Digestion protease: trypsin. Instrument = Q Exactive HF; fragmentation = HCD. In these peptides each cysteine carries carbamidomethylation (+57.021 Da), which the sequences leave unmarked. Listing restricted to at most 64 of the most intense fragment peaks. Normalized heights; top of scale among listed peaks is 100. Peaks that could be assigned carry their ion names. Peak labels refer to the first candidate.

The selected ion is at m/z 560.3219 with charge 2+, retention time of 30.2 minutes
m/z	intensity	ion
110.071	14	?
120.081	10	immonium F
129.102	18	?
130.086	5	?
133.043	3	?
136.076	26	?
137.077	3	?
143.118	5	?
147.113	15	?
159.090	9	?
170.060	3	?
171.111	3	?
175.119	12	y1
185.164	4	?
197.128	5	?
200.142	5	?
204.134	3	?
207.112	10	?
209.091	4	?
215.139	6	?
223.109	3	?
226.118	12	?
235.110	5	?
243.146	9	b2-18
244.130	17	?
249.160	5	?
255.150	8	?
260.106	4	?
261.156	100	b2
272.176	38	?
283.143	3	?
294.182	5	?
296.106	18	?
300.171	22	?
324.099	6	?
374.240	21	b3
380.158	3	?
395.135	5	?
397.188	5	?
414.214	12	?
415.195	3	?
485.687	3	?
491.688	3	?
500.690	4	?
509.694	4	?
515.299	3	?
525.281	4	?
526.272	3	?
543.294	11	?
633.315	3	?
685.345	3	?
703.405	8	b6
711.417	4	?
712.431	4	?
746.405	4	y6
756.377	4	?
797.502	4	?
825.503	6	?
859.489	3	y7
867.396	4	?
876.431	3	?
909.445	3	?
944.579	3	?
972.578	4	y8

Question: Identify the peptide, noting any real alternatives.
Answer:
1) FLISEILER - fairly high

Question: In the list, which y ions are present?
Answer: y1, y6, y7 and y8.

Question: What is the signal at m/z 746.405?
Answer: The peak at m/z 746.405 belongs to y6, i.e. the last 6 residues (SEILER), charge 1+.